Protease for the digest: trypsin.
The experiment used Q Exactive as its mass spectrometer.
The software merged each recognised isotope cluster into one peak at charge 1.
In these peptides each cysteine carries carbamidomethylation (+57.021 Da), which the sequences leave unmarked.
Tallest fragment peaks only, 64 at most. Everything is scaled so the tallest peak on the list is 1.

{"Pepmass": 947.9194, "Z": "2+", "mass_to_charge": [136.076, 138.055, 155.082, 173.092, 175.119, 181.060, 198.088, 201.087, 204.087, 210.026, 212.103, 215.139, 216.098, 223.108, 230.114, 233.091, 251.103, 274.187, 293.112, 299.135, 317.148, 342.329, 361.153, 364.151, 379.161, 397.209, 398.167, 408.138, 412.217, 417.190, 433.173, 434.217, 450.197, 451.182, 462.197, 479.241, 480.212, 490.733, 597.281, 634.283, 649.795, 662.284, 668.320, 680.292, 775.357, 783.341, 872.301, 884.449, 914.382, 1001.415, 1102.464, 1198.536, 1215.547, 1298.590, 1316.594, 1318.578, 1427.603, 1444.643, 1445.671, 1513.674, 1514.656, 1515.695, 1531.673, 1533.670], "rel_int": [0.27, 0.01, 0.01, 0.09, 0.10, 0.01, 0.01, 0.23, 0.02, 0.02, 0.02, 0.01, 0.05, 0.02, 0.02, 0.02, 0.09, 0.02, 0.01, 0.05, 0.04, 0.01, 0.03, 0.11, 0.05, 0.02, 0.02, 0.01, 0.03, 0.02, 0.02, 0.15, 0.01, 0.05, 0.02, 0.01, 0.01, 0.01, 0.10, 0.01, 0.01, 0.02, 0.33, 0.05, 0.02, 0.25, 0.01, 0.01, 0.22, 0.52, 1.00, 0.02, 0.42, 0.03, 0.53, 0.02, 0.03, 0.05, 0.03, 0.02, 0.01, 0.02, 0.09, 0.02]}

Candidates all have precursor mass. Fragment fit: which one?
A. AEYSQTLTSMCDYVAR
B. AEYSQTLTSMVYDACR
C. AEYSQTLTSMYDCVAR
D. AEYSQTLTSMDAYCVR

Answer: D
For the b and y ions, the match counts are 13 for A, 13 for B, 13 for C and 17 for D.

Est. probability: 99%
Explained peaks: immonium Y at 136.076, a2 at 173.092, y1 at 175.119, internal SQ-H2O at 198.088, b2 at 201.087, internal QT-H2O at 212.103, internal TL at 215.139, internal SQ at 216.098, internal YS-CO at 223.108, internal QT at 230.114, internal YS-H2O at 233.091, internal YS at 251.103, y2 at 274.187, internal EY at 293.112, internal SQT-H2O at 299.135, internal SQT at 317.148, internal YSQ-H2O at 361.153, b3 at 364.151, internal YSQ at 379.161, y3-NH3 at 417.190, b4-H2O at 433.173, y3 at 434.217, b4 at 451.182, internal YSQT at 480.212, y4 at 597.281, y11-H2O^2 at 649.795, b6-H2O at 662.284, y5 at 668.320, b6 at 680.292, b7-H2O at 775.357, y6 at 783.341, y7 at 914.382, y8 at 1001.415, y9 at 1102.464, y10 at 1215.547, y11-H2O at 1298.590, y11 at 1316.594, y12 at 1444.643, y13-H2O at 1513.674, y13-NH3 at 1514.656, y13 at 1531.673